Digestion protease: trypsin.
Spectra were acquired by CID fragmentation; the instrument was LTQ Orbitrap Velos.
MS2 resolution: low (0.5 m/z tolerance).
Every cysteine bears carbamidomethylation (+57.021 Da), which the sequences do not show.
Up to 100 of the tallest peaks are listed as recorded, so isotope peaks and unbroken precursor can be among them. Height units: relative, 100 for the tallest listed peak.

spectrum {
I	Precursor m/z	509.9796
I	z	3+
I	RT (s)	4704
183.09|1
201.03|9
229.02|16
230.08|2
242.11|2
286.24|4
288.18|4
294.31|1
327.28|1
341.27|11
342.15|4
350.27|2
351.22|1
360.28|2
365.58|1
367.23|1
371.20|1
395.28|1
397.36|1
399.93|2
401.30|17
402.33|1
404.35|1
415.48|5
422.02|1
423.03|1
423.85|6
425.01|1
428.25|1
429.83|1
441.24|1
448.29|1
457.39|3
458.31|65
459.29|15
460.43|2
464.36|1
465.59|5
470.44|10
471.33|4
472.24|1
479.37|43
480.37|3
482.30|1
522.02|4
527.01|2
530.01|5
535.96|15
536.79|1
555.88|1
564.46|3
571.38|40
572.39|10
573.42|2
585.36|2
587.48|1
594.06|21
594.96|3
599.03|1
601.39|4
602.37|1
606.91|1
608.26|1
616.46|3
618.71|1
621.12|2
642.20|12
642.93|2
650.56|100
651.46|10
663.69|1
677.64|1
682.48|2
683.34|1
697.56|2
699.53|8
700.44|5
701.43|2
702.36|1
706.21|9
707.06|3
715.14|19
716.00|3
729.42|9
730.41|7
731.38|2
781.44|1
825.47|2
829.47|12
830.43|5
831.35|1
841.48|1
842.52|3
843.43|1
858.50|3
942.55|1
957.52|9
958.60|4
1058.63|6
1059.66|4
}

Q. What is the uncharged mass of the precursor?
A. 1526.917 Da [(m/z − 1.00728) × 3].

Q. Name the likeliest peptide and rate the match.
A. VEIKPYVQLGLIR - 99%

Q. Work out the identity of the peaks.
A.
y11^2+ 650.56
y4 458.31
b8^2+ 479.37
y5 571.38
y10^2+ 594.06
y12^2+ 715.14
y3 401.30
b2 229.02
b9^2+ 535.96
y4 isotope 459.29
b7 829.47
y5 isotope 572.39
b8-H2O^2+ or b4 470.44
b8 957.52
a2 or y3^2+ 201.03
y6 699.53
y9 1058.63
b7^2+ 415.48
b7 isotope 830.43
y9^2+ 530.01
y6 isotope 700.44
b8 isotope 958.60
y2 288.18
y5^2+ 286.24
y9 isotope 1059.66
b10^2+ 564.46
y3 isotope 402.33

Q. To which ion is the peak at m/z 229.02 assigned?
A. mz=229.02; ion=b2; description=the first 2 residues (VE), charge 1+

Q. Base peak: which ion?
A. At m/z 650.56: y11^2+, corresponding to the last 11 residues (IKPYVQLGLIR), charge 2+.

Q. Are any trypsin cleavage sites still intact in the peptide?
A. None present.

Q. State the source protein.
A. PB1 domain-containing protein (mhp683, Q5ZZM4, Mesomycoplasma hyopneumoniae), residues 346 to 358.